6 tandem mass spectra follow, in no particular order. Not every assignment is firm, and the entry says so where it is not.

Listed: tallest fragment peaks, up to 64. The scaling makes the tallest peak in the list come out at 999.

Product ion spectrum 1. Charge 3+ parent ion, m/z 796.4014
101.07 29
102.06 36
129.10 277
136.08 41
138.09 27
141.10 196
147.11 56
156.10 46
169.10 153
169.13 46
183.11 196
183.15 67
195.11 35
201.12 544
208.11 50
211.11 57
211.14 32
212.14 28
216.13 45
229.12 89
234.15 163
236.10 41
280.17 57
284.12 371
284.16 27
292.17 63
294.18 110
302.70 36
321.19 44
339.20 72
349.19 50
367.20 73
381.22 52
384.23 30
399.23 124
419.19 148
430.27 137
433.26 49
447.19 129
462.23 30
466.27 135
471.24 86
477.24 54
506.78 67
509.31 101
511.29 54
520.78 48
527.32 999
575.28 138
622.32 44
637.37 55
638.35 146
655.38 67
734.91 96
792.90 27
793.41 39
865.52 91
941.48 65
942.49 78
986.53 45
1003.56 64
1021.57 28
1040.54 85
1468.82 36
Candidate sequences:
- EVPADYKPPTAVSS(+79.97)PIQPPVSK (toss-up)
- EVPADYKPPTAVS(+79.97)SPIQPPVSK (toss-up)
Localization is not certain.
Observed mass: 2386.182 Da
Labelled peaks (top candidate):
101.07 29 Q immonium
102.06 36 a1
129.10 277 y1-H2O
136.08 41 Y immonium
138.09 27 ?
141.10 196 int PA-CO
147.11 56 y1
156.10 46 ?
169.10 153 int PA
169.13 46 ?
183.11 196 ?
183.15 67 int PI-CO
195.11 35 int PP
201.12 544 a2
208.11 50 ?
211.11 57 b2-H2O
211.14 32 int PI
212.14 28 ?
216.13 45 y2-H2O
229.12 89 b2
234.15 163 y2
236.10 41 ?
280.17 57 ?
284.12 371 int PAD
284.16 27 int PVS
292.17 63 int YK
294.18 110 int PPV
302.70 36 ?
321.19 44 ?
339.20 72 int PIQ
349.19 50 ?
367.20 73 int PPTA
381.22 52 int PPVS
384.23 30 ?
399.23 124 ?
419.19 148 ?
430.27 137 y4
433.26 49 y8 2+
447.19 129 int PADY
462.23 30 ?
466.27 135 int PPTAV
471.24 86 ?
477.24 54 ?
506.78 67 ?
509.31 101 y5-H2O
511.29 54 y10-H3PO4 2+
520.78 48 ?
527.32 999 y5
575.28 138 int PADYK
622.32 44 ?
637.37 55 y6-H2O
638.35 146 y6-NH3
655.38 67 y6
734.91 96 ?
792.90 27 y15 2+
793.41 39 y15 2+ 13C
865.52 91 y8
941.48 65 ?
942.49 78 ?
986.53 45 ?
1003.56 64 ?
1021.57 28 y10-H3PO4
1040.54 85 ?
1468.82 36 ?

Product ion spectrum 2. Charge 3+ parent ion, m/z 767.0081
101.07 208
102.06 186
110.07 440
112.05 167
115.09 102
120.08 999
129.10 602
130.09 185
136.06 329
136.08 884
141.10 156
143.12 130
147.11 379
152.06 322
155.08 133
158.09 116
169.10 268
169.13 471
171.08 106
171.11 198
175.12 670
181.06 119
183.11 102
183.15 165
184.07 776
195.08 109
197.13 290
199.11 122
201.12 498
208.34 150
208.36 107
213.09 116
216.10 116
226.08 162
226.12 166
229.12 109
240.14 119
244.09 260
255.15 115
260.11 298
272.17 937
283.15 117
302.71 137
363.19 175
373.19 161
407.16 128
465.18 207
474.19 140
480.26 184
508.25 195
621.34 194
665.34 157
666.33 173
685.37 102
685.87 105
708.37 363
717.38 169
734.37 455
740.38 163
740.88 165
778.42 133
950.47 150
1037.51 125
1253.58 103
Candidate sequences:
- RHSPSTS(+79.97)NVSESGDLNAGTFR (toss-up)
- RHS(+79.97)PSTSNVSESGDLNAGTFR (toss-up)
- RHSPST(+79.97)SNVSESGDLNAGTFR (long shot)
Localization is not certain.
Observed mass: 2298.002 Da
Labelled peaks (top candidate):
101.07 208 ?
102.06 186 E immonium
110.07 440 H immonium
112.05 167 ?
115.09 102 ?
120.08 999 F immonium
129.10 602 ?
130.09 185 ?
136.06 329 ?
136.08 884 ?
141.10 156 ?
143.12 130 ?
147.11 379 ?
152.06 322 ?
155.08 133 ?
158.09 116 y1-NH3
169.10 268 ?
169.13 471 ?
171.08 106 ?
171.11 198 ?
175.12 670 y1
181.06 119 ?
183.11 102 ?
183.15 165 ?
184.07 776 ?
195.08 109 ?
197.13 290 ?
199.11 122 ?
201.12 498 ?
208.34 150 ?
208.36 107 ?
213.09 116 ?
216.10 116 ?
226.08 162 ?
226.12 166 ?
229.12 109 ?
240.14 119 ?
244.09 260 ?
255.15 115 ?
260.11 298 ?
272.17 937 ?
283.15 117 b5 2+
302.71 137 ?
363.19 175 b3-H2O
373.19 161 ?
407.16 128 ?
465.18 207 b8-H2O 2+
474.19 140 b8 2+
480.26 184 y4
508.25 195 ?
621.34 194 ?
665.34 157 y6
666.33 173 b6
685.37 102 ?
685.87 105 ?
708.37 363 ?
717.38 169 ?
734.37 455 ?
740.38 163 ?
740.88 165 ?
778.42 133 y7
950.47 150 y9
1037.51 125 y10
1253.58 103 y12

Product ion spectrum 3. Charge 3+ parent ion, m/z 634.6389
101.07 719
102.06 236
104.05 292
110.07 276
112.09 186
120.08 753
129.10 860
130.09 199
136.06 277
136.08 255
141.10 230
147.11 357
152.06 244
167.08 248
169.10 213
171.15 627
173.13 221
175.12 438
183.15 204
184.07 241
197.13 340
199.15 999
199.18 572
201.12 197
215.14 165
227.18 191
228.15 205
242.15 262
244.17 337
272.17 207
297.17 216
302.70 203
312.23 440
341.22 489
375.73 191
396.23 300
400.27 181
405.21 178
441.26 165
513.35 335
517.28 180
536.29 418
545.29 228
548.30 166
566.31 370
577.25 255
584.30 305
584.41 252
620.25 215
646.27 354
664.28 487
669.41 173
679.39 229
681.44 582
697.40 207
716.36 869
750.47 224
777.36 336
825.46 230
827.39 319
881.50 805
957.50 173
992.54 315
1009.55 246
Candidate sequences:
- RAS(+79.97)VTSIQMS(+79.97)PALRPK (very likely)
Modified residues: phosphorylation on S3 and phosphorylation on S10
Formula: C74H134N24O28P2S
Explained intensity: 37%
Observed mass: 1900.895 Da
Stretches of unproven order: R1-A2, S3-S10, P11-A12
Labelled peaks:
101.07 719 Q immonium
102.06 236 ?
104.05 292 M immonium
110.07 276 ?
112.09 186 R-NH3 immonium
120.08 753 ?
129.10 860 y1-H2O
130.09 199 y1-NH3
136.06 277 ?
136.08 255 ?
141.10 230 ?
147.11 357 y1
152.06 244 ?
167.08 248 ?
169.10 213 ?
171.15 627 ?
173.13 221 ?
175.12 438 ?
183.15 204 ?
184.07 241 ?
197.13 340 ?
199.15 999 ?
199.18 572 ?
201.12 197 ?
215.14 165 ?
227.18 191 ?
228.15 205 b2
242.15 262 ?
244.17 337 y2
272.17 207 ?
297.17 216 b3-H3PO4
302.70 203 ?
312.23 440 ?
341.22 489 y6 2+
375.73 191 y7-H3PO4 2+
396.23 300 b4-H3PO4
400.27 181 y3
405.21 178 ?
441.26 165 y8-H3PO4 2+
513.35 335 y4
517.28 180 ?
536.29 418 ?
545.29 228 ?
548.30 166 ?
566.31 370 ?
577.25 255 b5-H2O
584.30 305 ?
584.41 252 ?
620.25 215 ?
646.27 354 ?
664.28 487 b6-H2O
669.41 173 ?
679.39 229 ?
681.44 582 y6
697.40 207 b7-H3PO4
716.36 869 ?
750.47 224 ?
777.36 336 b7-H2O
825.46 230 b8-H3PO4
827.39 319 ?
881.50 805 y8-H3PO4
957.50 173 ?
992.54 315 ?
1009.55 246 ?

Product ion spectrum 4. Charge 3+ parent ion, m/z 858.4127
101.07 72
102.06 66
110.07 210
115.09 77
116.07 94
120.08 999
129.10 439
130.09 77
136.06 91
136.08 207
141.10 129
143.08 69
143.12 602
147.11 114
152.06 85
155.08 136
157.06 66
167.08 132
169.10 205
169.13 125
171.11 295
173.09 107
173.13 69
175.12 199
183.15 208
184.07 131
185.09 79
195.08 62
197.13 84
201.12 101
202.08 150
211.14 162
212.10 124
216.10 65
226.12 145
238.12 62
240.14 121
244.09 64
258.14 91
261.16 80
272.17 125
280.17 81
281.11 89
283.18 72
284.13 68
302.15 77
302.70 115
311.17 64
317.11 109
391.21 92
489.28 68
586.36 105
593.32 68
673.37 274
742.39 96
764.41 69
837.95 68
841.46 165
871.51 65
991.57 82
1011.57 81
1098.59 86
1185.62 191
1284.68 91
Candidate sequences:
- GLSNDNSLFATAVSSGLVS(+79.97)PSGERK (near certain)
Modified residues: phosphorylation on S19
Formula: C105H174N31O42P
Explained intensity: 55%
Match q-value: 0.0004
Observed mass: 2572.216 Da
Stretches of unproven order: G1-L2, N4-S19, P20-S21, G22-R24
Labelled peaks:
101.07 72 ?
102.06 66 E immonium
110.07 210 ?
115.09 77 ?
116.07 94 ?
120.08 999 F immonium
129.10 439 y1-H2O
130.09 77 y1-NH3
136.06 91 ?
136.08 207 ?
141.10 129 ?
143.08 69 ?
143.12 602 a2
147.11 114 y1
152.06 85 ?
155.08 136 int AT-H2O
157.06 66 ?
167.08 132 int PS-H2O
169.10 205 ?
169.13 125 ?
171.11 295 b2
173.09 107 int AT
173.13 69 int LS-CO
175.12 199 ?
183.15 208 ?
184.07 131 int SN-H2O
185.09 79 int PS
195.08 62 ?
197.13 84 ?
201.12 101 int LS
202.08 150 int SN
211.14 162 ?
212.10 124 ?
216.10 65 ?
226.12 145 ?
238.12 62 ?
240.14 121 b3-H2O
244.09 64 ?
258.14 91 b3
261.16 80 ?
272.17 125 ?
280.17 81 ?
281.11 89 ?
283.18 72 ?
284.13 68 ?
302.15 77 ?
302.70 115 ?
311.17 64 ?
317.11 109 int SND
391.21 92 ?
489.28 68 y4
586.36 105 ?
593.32 68 y12-H3PO4 2+
673.37 274 y6
742.39 96 ?
764.41 69 y16-H3PO4 2+
837.95 68 y17-H3PO4 2+
841.46 165 y8-H3PO4
871.51 65 ?
991.57 82 ?
1011.57 81 ?
1098.59 86 y11-H3PO4
1185.62 191 y12-H3PO4
1284.68 91 ?

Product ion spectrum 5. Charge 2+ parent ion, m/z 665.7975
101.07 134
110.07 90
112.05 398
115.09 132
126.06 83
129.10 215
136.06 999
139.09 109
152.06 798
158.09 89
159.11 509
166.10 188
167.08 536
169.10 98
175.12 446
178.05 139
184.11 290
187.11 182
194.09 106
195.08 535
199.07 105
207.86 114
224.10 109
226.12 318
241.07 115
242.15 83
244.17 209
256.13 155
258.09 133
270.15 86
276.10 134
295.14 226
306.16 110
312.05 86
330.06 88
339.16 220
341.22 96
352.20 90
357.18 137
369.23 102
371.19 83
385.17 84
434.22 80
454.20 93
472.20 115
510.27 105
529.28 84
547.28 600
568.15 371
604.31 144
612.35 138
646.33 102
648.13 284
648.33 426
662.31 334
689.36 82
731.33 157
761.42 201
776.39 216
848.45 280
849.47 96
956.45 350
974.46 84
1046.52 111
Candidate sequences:
- SVS(+79.97)ESITPSTSR (very likely)
Modified residues: phosphorylation on S3
Formula: C50H88N15O25P
Explained intensity: 25%
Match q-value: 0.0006
Observed mass: 1329.580 Da
Stretches of unproven order: S1-V2, S3-E4, P8-S11
Labelled peaks:
101.07 134 ?
110.07 90 ?
112.05 398 ?
115.09 132 ?
126.06 83 ?
129.10 215 ?
136.06 999 ?
139.09 109 ?
152.06 798 ?
158.09 89 y1-NH3
159.11 509 a2
166.10 188 ?
167.08 536 ?
169.10 98 b2-H2O
175.12 446 y1
178.05 139 ?
184.11 290 ?
187.11 182 b2
194.09 106 ?
195.08 535 ?
199.07 105 ?
207.86 114 ?
224.10 109 ?
226.12 318 ?
241.07 115 ?
242.15 83 ?
244.17 209 ?
256.13 155 b3-H3PO4
258.09 133 ?
270.15 86 ?
276.10 134 ?
295.14 226 ?
306.16 110 ?
312.05 86 ?
330.06 88 ?
339.16 220 ?
341.22 96 ?
352.20 90 ?
357.18 137 ?
369.23 102 ?
371.19 83 ?
385.17 84 b4-H3PO4
434.22 80 ?
454.20 93 ?
472.20 115 b5-H3PO4
510.27 105 ?
529.28 84 ?
547.28 600 y5
568.15 371 ?
604.31 144 ?
612.35 138 ?
646.33 102 ?
648.13 284 ?
648.33 426 y6
662.31 334 ?
689.36 82 ?
731.33 157 ?
761.42 201 y7
776.39 216 ?
848.45 280 y8
849.47 96 ?
956.45 350 ?
974.46 84 ?
1046.52 111 y10-H3PO4

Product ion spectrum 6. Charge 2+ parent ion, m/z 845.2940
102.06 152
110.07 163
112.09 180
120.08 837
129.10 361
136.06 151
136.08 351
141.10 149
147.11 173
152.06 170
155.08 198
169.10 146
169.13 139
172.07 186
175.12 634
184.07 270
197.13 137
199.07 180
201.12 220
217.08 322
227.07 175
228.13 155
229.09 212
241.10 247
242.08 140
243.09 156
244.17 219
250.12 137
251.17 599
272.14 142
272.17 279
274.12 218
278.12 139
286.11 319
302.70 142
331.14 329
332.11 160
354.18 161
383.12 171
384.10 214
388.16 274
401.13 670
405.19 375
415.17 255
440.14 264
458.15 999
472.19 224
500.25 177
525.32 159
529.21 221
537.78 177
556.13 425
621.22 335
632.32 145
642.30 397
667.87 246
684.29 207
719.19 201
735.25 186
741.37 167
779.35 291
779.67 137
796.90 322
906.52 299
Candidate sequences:
- GGGGGFGGLVNYGS(+79.97)DS(+79.97)E (likely)
- GGGGGFGGLVNY(+79.97)GSDS(+79.97)E (long shot)
Localization is not certain.
Observed mass: 1688.573 Da
Labelled peaks (top candidate):
102.06 152 E immonium
110.07 163 ?
112.09 180 ?
120.08 837 F immonium
129.10 361 ?
136.06 151 ?
136.08 351 Y immonium
141.10 149 ?
147.11 173 ?
152.06 170 ?
155.08 198 ?
169.10 146 ?
169.13 139 ?
172.07 186 b3
175.12 634 ?
184.07 270 ?
197.13 137 ?
199.07 180 ?
201.12 220 ?
217.08 322 y2-H3PO4
227.07 175 ?
228.13 155 int GGL
229.09 212 b4
241.10 247 ?
242.08 140 ?
243.09 156 ?
244.17 219 ?
250.12 137 ?
251.17 599 ?
272.14 142 ?
272.17 279 ?
274.12 218 ?
278.12 139 ?
286.11 319 b5
302.70 142 ?
331.14 329 ?
332.11 160 y3-H3PO4
354.18 161 ?
383.12 171 ?
384.10 214 ?
388.16 274 ?
401.13 670 ?
405.19 375 ?
415.17 255 b6-H2O
440.14 264 ?
458.15 999 ?
472.19 224 b7-H2O
500.25 177 ?
525.32 159 ?
529.21 221 b8-H2O
537.78 177 ?
556.13 425 y5-H3PO4
621.22 335 ?
632.32 145 ?
642.30 397 b9-H2O
667.87 246 ?
684.29 207 ?
719.19 201 y6-H3PO4
735.25 186 ?
741.37 167 b10-H2O
779.35 291 ?
779.67 137 ?
796.90 322 ?
906.52 299 ?

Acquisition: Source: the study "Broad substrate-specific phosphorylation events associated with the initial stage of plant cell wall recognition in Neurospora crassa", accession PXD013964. The sample originates from Neurospora crassa. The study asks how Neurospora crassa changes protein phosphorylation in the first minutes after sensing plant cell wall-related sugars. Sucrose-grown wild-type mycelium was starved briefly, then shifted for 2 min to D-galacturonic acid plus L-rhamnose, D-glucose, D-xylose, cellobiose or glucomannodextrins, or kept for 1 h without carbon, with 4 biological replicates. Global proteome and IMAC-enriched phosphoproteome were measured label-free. The protease here was trypsin. Mass spectrometer: Q Exactive.